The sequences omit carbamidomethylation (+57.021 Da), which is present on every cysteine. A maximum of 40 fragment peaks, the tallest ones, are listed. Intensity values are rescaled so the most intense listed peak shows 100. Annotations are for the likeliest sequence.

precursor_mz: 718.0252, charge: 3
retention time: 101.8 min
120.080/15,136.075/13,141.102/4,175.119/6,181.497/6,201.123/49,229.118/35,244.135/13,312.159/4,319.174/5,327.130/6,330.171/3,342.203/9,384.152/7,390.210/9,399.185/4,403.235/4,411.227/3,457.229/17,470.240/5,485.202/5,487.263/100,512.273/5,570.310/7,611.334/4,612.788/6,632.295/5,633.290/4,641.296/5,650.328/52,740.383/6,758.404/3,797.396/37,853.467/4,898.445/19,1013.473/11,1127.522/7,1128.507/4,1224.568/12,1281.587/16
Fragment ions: 175.119: y1 | 319.174: y3 | 390.210: y4 | 487.263: y5 | 244.135: y5^2 | 650.328: y6 | 797.396: y7 | 898.445: y8 | 1013.473: y9 | 1127.522: y10 | 1224.568: y11 | 612.788: y11^2 | 1281.587: y12 | 641.296: y12^2 | 229.118: b2 | 342.203: b3 | 457.229: b4 | 570.310: b5 | 758.404: b7 | 470.240: y5-NH3 | 632.295: y12-H2O^2 | 740.383: b7-H2O | 853.467: b8-H2O | 201.123: a2 | 327.130: internal PND | 384.152: internal GPND | 120.080: immonium F | 136.075: immonium Y
Best candidate: DIIDLTSLGPNDTFYPASGR
Probability: 0.99
Mass error: +2.5 ppm
Backbone bonds with an ion: 16 of 19
From protein: DnaJ domain-containing protein (TGME49_232050, A0A125YZM0)
Location: 287-306
Protein's organism: Toxoplasma gondii
Residues whose order the peaks leave open: D1-I2, T6-S7, S18-G19

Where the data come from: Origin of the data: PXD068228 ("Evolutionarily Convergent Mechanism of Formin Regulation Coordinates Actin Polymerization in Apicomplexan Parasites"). Organism of origin: Toxoplasma gondii ME49. Recorded for this sample: strain: ME49; extract: in-gel tryptic digest. The protease used was trypsin. Instrument = Orbitrap Eclipse.